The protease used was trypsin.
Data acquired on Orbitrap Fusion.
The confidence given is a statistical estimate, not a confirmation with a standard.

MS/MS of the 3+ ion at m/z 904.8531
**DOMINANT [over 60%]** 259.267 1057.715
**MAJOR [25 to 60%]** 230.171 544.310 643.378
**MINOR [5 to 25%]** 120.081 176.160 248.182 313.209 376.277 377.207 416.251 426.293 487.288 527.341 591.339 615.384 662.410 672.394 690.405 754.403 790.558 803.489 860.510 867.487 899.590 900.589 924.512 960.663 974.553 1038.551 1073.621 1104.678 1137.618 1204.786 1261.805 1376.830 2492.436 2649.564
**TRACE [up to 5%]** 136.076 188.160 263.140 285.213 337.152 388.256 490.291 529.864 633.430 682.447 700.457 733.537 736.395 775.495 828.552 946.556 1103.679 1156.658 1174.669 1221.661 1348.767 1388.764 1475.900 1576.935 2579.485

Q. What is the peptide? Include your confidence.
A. (+229.16)-M(+15.99)LTYIGNVTVNGFPGIGK(+229.16)K(+229.16), probability 0.90

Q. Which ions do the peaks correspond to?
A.
- y6, 1057.72
- cleaved tag, 230.17
- b4-CH4SO, 690.41
- y8, 1261.81
- y3, 790.56
- b7-CH4SO, 974.55
- b4, 754.40
- b5-CH4SO, 803.49
- b6-CH4SO, 860.51
- b7, 1038.55
- b3-CH4SO, 527.34
- y5, 960.66
- b5, 867.49
- b6, 924.51
- b8-CH4SO, 1073.62
- y1, 376.28
- b3, 591.34
- y7, 1204.79
- b1, 377.21
- imm(F), 120.08
- b2-CH4SO, 426.29
- b8, 1137.62
- b9-CH4SO, 1174.67
- b4-H2O, 736.40
- internal PGIGK(+229.16), 682.45
- imm(Y), 136.08
- y2, 733.54
- b2, 490.29